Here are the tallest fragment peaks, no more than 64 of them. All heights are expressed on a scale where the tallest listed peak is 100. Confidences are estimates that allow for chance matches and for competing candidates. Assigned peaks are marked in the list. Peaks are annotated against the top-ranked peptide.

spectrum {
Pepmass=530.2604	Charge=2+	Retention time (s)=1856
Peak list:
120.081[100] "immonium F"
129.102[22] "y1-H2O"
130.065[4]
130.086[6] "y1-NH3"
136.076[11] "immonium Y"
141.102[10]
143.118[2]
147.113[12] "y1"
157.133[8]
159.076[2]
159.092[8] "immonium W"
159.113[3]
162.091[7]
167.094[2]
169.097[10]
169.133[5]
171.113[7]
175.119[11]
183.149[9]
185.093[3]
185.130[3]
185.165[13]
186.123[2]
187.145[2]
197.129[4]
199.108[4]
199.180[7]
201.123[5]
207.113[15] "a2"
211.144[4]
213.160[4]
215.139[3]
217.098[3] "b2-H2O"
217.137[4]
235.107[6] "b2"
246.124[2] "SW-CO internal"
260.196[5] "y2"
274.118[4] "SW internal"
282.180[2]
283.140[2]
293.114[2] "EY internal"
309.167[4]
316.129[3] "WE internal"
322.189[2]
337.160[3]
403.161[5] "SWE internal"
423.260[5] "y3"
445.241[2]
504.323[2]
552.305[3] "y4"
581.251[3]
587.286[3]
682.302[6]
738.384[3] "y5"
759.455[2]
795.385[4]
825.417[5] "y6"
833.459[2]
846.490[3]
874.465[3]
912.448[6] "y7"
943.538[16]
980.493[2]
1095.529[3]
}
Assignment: FSSWEYLK - 0.99
Monoisotopic mass: 1058.5073 Da; Matched intensity: 53%; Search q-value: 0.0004; Measured neutral mass: 1058.506 Da; Residues whose order the peaks leave open: none

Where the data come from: Cleavage enzyme: trypsin. The mass spectrometer used was Q Exactive HF, with HCD as the fragmentation method.